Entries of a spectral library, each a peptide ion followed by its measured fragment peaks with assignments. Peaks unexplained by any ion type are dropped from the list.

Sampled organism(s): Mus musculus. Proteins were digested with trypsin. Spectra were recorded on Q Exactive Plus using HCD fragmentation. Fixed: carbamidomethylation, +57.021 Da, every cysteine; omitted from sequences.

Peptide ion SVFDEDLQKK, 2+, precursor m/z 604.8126
* m/z: 84.045 Int.: 0.292 E-H2O immonium
* m/z: 84.081 Int.: 0.279 K-NH3 immonium
* m/z: 86.097 Int.: 0.648 L/I immonium
* m/z: 101.071 Int.: 0.122 Q immonium
* m/z: 102.055 Int.: 0.227 E immonium
* m/z: 120.081 Int.: 0.538 F immonium
* m/z: 129.102 Int.: 0.425 y1-H2O
* m/z: 130.086 Int.: 0.132 y1-NH3
* m/z: 147.112 Int.: 0.300 y1
* m/z: 159.113 Int.: 1.000 a2
* m/z: 187.107 Int.: 0.266 b2
* m/z: 263.102 Int.: 0.081 int(FD)
* m/z: 275.209 Int.: 0.090 y2
* m/z: 516.350 Int.: 0.075 y4
* m/z: 760.411 Int.: 0.072 y6
* m/z: 875.441 Int.: 0.126 y7
* m/z: 1022.508 Int.: 0.340 y8
Reliability: 99%

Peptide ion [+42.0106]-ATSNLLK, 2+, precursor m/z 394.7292
* m/z: 60.045 Int.: 0.035 S immonium
* m/z: 74.061 Int.: 0.210 T immonium
* m/z: 84.081 Int.: 0.183 K-NH3 immonium
* m/z: 86.061 Int.: 0.144 a1
* m/z: 86.097 Int.: 1.000 L/I immonium
* m/z: 87.056 Int.: 0.048 N immonium
* m/z: 114.055 Int.: 0.135 b1
* m/z: 129.102 Int.: 0.175 y1-H2O
* m/z: 130.086 Int.: 0.132 y1-NH3
* m/z: 147.113 Int.: 0.228 y1
* m/z: 161.091 Int.: 0.027 int(TS-CO)
* m/z: 189.086 Int.: 0.021 int(TS)
* m/z: 202.081 Int.: 0.028 int(SN)
* m/z: 215.102 Int.: 0.014 b2
* m/z: 260.196 Int.: 0.094 y2
* m/z: 284.123 Int.: 0.015 b3-H2O
* m/z: 303.128 Int.: 0.034 int(TSN)
* m/z: 315.166 Int.: 0.030 int(SNL)
* m/z: 373.278 Int.: 0.031 y3
* m/z: 398.164 Int.: 0.079 b4-H2O
* m/z: 416.212 Int.: 0.047 int(TSNL)
* m/z: 487.326 Int.: 0.058 y4
* m/z: 511.250 Int.: 0.046 b5-H2O
* m/z: 574.355 Int.: 0.112 y5
* m/z: 675.402 Int.: 0.067 y6
Reliability: 99%

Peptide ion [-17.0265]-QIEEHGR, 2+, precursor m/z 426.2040
* m/z: 84.045 Int.: 0.282 a1
* m/z: 86.097 Int.: 0.382 L/I immonium
* m/z: 102.055 Int.: 0.642 E immonium
* m/z: 110.072 Int.: 0.501 H immonium
* m/z: 112.087 Int.: 0.071 R-NH3 immonium
* m/z: 175.119 Int.: 0.227 y1
* m/z: 197.129 Int.: 1.000 a2
* m/z: 225.124 Int.: 0.206 b2
* m/z: 232.140 Int.: 0.713 y2
* m/z: 240.619 Int.: 0.117 y4-H2O^2
* m/z: 241.082 Int.: 0.109 int(EE-H2O)
* m/z: 259.092 Int.: 0.077 int(EE)
* m/z: 267.109 Int.: 0.054 int(EH)
* m/z: 305.140 Int.: 0.205 y5-H2O^2
* m/z: 314.145 Int.: 0.068 y5^2
* m/z: 354.167 Int.: 0.074 b3
* m/z: 369.200 Int.: 0.588 y3
* m/z: 417.200 Int.: 0.068 precursor-H2O^2
* m/z: 480.230 Int.: 0.101 y4-H2O
* m/z: 498.242 Int.: 0.368 y4
* m/z: 609.273 Int.: 0.151 y5-H2O
* m/z: 627.284 Int.: 0.252 y5
Reliability: 99%

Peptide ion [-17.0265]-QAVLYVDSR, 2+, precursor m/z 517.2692
* m/z: 72.081 Int.: 0.415 V immonium
* m/z: 84.045 Int.: 0.111 a1
* m/z: 86.097 Int.: 1.000 L/I immonium
* m/z: 101.071 Int.: 0.083 Q immonium
* m/z: 136.076 Int.: 0.186 Y immonium
* m/z: 171.113 Int.: 0.025 int(AV)
* m/z: 175.118 Int.: 0.122 y1
* m/z: 183.076 Int.: 0.047 b2
* m/z: 254.149 Int.: 0.065 a3
* m/z: 262.151 Int.: 0.475 y2
* m/z: 282.145 Int.: 0.090 b3
* m/z: 367.233 Int.: 0.102 a4
* m/z: 377.177 Int.: 0.116 y3
* m/z: 395.228 Int.: 0.091 b4
* m/z: 476.246 Int.: 0.275 y4
* m/z: 639.308 Int.: 0.504 y5
* m/z: 752.393 Int.: 0.105 y6
Reliability: 99%